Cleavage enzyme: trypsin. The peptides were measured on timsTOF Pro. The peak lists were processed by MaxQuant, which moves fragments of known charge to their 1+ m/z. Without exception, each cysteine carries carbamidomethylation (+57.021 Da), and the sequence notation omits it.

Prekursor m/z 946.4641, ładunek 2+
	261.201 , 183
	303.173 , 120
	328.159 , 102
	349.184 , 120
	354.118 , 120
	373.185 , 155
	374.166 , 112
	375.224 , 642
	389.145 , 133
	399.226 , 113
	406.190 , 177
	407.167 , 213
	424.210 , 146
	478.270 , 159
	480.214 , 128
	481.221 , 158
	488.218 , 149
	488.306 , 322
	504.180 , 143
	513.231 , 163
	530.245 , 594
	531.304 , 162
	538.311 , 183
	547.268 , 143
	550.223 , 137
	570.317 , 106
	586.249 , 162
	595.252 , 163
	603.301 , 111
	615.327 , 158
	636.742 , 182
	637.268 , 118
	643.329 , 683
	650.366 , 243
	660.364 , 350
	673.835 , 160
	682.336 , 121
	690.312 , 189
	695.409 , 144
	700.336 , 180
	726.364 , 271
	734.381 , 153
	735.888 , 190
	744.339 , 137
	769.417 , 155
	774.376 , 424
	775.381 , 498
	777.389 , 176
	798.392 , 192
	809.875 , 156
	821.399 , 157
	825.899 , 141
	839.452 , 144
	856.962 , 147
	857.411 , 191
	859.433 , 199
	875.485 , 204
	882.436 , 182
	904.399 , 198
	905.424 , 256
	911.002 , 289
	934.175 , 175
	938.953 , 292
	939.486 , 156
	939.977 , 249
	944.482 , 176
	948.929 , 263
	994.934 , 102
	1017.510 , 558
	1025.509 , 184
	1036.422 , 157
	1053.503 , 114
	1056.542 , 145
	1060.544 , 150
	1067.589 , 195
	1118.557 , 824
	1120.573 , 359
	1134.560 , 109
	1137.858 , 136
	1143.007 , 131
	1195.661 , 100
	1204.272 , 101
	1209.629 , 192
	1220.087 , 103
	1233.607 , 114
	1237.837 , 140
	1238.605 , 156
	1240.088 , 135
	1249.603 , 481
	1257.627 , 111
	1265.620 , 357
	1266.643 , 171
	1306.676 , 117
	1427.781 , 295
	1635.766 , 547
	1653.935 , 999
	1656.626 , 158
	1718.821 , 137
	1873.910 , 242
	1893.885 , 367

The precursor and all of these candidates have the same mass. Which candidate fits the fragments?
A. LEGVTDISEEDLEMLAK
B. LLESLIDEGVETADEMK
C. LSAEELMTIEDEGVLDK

C, i.e. LSAEELMTIEDEGVLDK.

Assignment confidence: 99%
Explained peaks: [(375.224, "y(3)"), (399.226, "int(EGVL)"), (530.245, "b(5)"), (643.329, "b(6)"), (660.364, "y(6)"), (774.376, "b(7)"), (775.381, "y(7)"), (857.411, "b(8)-H2O"), (1017.510, "y(9)"), (1118.557, "y(10)"), (1249.603, "y(11)")]